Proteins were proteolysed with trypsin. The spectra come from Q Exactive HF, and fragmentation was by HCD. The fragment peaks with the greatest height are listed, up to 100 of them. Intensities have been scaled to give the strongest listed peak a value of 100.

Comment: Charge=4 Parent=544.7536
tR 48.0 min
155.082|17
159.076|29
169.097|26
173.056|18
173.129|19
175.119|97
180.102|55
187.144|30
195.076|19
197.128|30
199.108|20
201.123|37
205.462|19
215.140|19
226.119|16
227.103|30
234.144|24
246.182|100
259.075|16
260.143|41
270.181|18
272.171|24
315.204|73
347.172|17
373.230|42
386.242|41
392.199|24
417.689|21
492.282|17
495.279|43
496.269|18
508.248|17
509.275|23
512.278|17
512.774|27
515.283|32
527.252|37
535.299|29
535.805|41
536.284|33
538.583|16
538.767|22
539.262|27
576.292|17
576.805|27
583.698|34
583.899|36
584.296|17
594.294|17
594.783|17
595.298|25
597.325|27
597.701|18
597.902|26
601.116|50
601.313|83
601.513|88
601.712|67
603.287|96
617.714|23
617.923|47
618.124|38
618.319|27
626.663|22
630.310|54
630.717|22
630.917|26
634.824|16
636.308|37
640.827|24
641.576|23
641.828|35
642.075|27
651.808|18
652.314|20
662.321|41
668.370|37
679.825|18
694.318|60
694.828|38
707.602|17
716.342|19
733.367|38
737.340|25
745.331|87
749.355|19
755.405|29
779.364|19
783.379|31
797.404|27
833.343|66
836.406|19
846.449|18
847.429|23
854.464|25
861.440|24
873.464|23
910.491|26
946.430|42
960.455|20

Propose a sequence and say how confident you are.
MKLPEHPEGGEPEDDEAPAK
Match confidence: 0.99

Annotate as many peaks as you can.
315.204 y3, 386.242 y4, 515.283 y5, 630.310 y6, 745.331 y7, 260.143 b2, 373.230 b3, 538.767 b10++, 603.287 b11++, 651.808 b12++, 716.342 b13++, 201.123 y2-NH3, 652.314 b12++ iso1

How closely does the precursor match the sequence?
The m/z calculates to 544.7520, so the error is +2.9 ppm.

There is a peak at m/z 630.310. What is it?
Peak at m/z 630.310, assigned y6: the last 6 residues (DEAPAK), charge 1+.